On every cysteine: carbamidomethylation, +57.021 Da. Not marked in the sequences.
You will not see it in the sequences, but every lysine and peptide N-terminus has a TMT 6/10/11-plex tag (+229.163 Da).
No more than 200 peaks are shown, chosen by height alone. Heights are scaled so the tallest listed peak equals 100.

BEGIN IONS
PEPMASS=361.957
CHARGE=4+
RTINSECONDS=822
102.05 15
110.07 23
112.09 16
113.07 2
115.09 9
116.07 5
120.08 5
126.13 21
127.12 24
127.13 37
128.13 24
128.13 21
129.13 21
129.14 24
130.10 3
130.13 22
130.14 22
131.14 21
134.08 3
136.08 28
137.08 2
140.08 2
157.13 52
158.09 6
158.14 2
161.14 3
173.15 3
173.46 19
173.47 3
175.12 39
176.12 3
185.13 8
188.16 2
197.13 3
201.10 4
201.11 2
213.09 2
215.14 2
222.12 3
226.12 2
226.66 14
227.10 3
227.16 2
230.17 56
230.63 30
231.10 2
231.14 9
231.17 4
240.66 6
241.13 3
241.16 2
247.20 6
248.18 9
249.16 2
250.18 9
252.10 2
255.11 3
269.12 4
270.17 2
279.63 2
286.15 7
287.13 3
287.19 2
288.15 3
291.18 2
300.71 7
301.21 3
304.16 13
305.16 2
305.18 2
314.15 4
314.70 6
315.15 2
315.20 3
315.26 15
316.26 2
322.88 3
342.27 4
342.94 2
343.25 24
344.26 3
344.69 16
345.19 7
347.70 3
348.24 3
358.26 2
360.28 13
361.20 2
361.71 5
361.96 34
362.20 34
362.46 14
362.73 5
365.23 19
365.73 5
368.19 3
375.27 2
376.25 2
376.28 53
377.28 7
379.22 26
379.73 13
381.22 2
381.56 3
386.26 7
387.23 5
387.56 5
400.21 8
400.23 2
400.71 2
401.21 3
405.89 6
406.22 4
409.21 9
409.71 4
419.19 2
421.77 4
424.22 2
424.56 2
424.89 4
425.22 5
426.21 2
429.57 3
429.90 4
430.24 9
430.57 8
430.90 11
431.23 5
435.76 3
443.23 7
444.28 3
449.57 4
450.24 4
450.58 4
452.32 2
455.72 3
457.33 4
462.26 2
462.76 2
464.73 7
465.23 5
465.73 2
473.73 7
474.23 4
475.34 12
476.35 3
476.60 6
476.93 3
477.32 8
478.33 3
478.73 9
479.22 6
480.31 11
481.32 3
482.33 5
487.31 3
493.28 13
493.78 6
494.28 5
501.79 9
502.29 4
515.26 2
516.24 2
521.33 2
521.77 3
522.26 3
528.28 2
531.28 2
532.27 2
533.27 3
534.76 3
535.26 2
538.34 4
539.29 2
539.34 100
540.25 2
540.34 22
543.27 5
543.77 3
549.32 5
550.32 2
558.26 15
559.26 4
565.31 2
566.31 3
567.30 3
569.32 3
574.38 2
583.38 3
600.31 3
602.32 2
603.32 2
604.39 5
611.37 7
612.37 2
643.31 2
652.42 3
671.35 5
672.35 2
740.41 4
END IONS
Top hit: IREELDRER
Confidence: 0.99
Monoisotopic mass: 1443.7997 Da
Explained intensity: 47%
Backbone bonds with an ion: 8 of 8
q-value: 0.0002
From protein: Dynein regulatory complex subunit 4 (GAS8, O95995)
Location: 38-46
Taxon: Homo sapiens
Neutral mass: 1443.799 Da
Residues the ladder does not order: none
Peak identities: 102.05 [imm E], 112.09 [imm R-NH3], 126.13 [tag reporter], 127.12 [tag reporter], 127.13 [tag reporter], 128.13 [tag reporter], 128.13 [tag reporter], 129.13 [tag reporter], 129.14 [tag reporter], 130.13 [tag reporter], 130.14 [tag reporter], 131.14 [tag reporter], 158.09 [y1-NH3], 175.12 [y1], 176.12 [y1 M+1], 222.12 [y3-NH3²⁺], 230.17 [cleaved tag], 230.63 [y3²⁺], 231.14 [y3²⁺ M+1], 250.18 [b2²⁺], 279.63 [y4-NH3²⁺], 286.15 [y2-H2O], 287.13 [y2-NH3], 288.15 [y4²⁺], 304.16 [y2], 305.16 [y2 M+1], 314.70 [b3²⁺], 315.20 [b3²⁺ M+1], 315.26 [a1], 316.26 [a1 M+1], 343.25 [b1], 344.26 [b1 M+1], 344.69 [y5²⁺], 345.19 [y5²⁺ M+1], 361.96 [p⁴⁺], 368.19 [y8³⁺], 379.22 [b4²⁺], 379.73 [b4²⁺ M+1], 381.22 [b7³⁺], 381.56 [b7³⁺ M+1], 400.21 [y6-H2O²⁺], 400.71 [y6-H2O²⁺ M+1], 409.21 [y6²⁺], 409.71 [y6²⁺ M+1], 435.76 [b5²⁺], 443.23 [y3-NH3], 464.73 [y7-H2O²⁺], 465.23 [y7-H2O²⁺ M+1], 465.73 [y7-H2O²⁺ M+2], 473.73 [y7²⁺], 474.23 [y7²⁺ M+1], 482.33 [b2-NH3], 493.28 [b6²⁺], 493.78 [b6²⁺ M+1], 494.28 [b6²⁺ M+2], 528.28 [internal-REEL], 543.27 [y8-NH3²⁺], 543.77 [y8-NH3²⁺ M+1], 558.26 [y4-NH3], 559.26 [y4-NH3 M+1], 611.37 [b3-NH3], 612.37 [b3-NH3 M+1], 671.35 [y5-NH3], 672.35 [y5-NH3 M+1], 740.41 [b4-NH3]

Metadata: Species sampled: Homo sapiens. Sample conditions: material: sperm from semen; clinical group: normal. The proteins underwent trypsin digestion. MS2 spectra: HCD, acquired on Orbitrap Fusion.